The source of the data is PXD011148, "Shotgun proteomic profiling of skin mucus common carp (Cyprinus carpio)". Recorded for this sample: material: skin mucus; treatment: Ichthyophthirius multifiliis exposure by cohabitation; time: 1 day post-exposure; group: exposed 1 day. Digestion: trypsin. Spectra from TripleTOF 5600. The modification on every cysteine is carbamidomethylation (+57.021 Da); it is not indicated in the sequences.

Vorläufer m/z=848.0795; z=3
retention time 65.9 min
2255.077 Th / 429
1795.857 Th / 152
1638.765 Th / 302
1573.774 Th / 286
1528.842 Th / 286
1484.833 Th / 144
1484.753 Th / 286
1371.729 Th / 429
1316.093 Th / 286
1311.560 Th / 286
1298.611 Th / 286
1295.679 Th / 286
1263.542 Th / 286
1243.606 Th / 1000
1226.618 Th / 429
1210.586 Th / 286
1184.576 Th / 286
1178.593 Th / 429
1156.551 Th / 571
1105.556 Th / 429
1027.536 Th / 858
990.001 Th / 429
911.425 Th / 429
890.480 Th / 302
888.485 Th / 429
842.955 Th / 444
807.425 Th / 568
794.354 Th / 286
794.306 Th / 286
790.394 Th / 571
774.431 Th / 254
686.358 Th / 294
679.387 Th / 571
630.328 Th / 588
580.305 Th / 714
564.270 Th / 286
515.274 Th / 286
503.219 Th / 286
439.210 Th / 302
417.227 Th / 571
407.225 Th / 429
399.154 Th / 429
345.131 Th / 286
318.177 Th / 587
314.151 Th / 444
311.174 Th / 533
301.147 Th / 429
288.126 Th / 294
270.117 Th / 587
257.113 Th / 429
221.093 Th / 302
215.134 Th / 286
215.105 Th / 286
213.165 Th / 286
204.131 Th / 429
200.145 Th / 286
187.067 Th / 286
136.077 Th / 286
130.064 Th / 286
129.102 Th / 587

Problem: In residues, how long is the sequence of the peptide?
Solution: Number of residues: 22.

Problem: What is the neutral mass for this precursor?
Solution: 2541.217 Da, which is the difference m/z − 1.00728 multiplied by 3.

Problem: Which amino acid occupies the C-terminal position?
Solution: Lysine, written K.

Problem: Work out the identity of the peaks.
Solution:
mz,ion
129.102,y1-H2O
136.077,Y immonium
204.131,y2
301.147,y3-NH3
318.177,y3
580.305,y5
679.387,y6
686.358,y12^2
790.394,y7-NH3
807.425,y7
842.955,y15^2
990.001,y17^2
1027.536,y9
1156.551,y10
1178.593,y20^2
1243.606,y11
1484.753,y13
2255.077,y19

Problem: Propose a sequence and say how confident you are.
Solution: GETFEM[Oxidation]FTVIKSEGYQVYVNGK
P(correct): 0.90
Alternative assignments: GEAFEMFFVIKSEGYQVYVNGK (0.10)
More than one peptide fits the precursor and some of the fragments.